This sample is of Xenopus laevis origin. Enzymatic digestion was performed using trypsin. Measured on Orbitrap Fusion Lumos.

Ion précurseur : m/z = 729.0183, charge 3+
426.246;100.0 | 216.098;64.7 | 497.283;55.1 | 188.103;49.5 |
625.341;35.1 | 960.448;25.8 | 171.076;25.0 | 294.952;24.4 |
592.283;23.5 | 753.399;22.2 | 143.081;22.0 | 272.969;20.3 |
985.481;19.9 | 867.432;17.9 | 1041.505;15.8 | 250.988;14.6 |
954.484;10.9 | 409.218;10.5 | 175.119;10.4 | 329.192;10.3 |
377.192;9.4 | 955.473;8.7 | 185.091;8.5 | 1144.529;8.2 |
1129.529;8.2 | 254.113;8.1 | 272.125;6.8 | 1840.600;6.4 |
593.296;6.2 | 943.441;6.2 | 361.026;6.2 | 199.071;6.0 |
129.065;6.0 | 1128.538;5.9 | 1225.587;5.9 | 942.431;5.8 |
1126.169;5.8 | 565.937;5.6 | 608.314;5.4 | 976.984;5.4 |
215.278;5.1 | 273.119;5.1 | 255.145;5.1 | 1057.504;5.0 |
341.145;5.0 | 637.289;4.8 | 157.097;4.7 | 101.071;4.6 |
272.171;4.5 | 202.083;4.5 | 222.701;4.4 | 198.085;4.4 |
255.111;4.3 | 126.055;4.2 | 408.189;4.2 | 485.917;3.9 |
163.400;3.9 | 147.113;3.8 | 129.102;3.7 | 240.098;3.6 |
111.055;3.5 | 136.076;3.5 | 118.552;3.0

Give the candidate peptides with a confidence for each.
NTGYRPPSSPSSSNQQAPGPR [very strong]

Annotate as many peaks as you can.
175.119	y1
272.171	y2
329.192	y3
426.246	y4
497.283	y5
625.341	y6
753.399	y7
1041.505	y10
1128.538	y11
1225.587	y12
985.481	y19(2+)
216.098	b2
273.119	b3
592.283	b5
960.448	b9
1057.504	b10
1144.529	b11
255.145	y2-NH3
409.218	y4-NH3
608.314	y6-NH3
198.085	b2-H2O
199.071	b2-NH3
255.111	b3-H2O
188.103	a2
157.097	int(PS-CO)
185.091	int(PS)
202.083	int(SN)
254.113	int(PSS-H2O)
272.125	int(PSS)
377.192	int(GYR)
101.071	imm. Q
136.076	imm. Y

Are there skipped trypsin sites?
No.

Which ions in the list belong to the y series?
y1, y2, y3, y4, y5, y6, y7, y10, y11, y12 and y19.

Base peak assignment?
m/z: 426.246 | Ion: y4 | Description: the last 4 residues (PGPR), charge 1+

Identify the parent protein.
Ubinuclein-2 (ubn2.L, A0A974D4G4), residues 962 to 982.